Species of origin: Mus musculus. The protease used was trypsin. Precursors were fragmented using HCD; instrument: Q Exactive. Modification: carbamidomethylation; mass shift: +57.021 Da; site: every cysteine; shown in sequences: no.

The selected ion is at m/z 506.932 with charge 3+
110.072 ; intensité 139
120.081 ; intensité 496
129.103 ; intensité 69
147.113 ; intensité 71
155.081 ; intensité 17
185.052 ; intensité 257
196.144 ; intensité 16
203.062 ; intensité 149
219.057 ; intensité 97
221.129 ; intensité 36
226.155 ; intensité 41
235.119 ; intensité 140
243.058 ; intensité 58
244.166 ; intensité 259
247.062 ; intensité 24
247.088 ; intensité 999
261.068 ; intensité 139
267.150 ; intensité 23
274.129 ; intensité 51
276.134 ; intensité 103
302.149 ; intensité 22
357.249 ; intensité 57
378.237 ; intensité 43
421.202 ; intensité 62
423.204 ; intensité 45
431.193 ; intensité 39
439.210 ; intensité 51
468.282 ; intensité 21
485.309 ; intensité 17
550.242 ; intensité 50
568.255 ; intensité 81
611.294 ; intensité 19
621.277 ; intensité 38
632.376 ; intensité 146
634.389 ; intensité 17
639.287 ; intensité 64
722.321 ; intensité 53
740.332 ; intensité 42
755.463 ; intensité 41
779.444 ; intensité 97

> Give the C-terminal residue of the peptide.
Lysine (K).

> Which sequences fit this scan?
{"HPGFEATFFQLPK": "confident, 99%"}

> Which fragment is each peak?
110.072  H immonium
120.081  F immonium
129.103  y(1)-H2O
147.113  y(1)
155.081  int(PG)
226.155  y(2)-H2O
235.119  b(2)
244.166  y(2)
274.129  b(3)-H2O
276.134  int(FQ)
302.149  int(PGF)
357.249  y(3)
421.202  b(4)-H2O
423.204  int(FFQ)
431.193  int(PGFE)
439.210  b(4)
468.282  y(4)-NH3
485.309  y(4)
550.242  b(5)-H2O
568.255  b(5)
611.294  a(6)
621.277  b(6)-H2O
632.376  y(5)
639.287  b(6)
722.321  b(7)-H2O
740.332  b(7)
779.444  y(6)

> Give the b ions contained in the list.
b2, b4, b5, b6 and b7.

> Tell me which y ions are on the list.
y1, y2, y3, y4, y5 and y6.

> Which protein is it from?
Suppressor of tumorigenicity 14 protein homolog (St14, P56677), residues 324 to 336.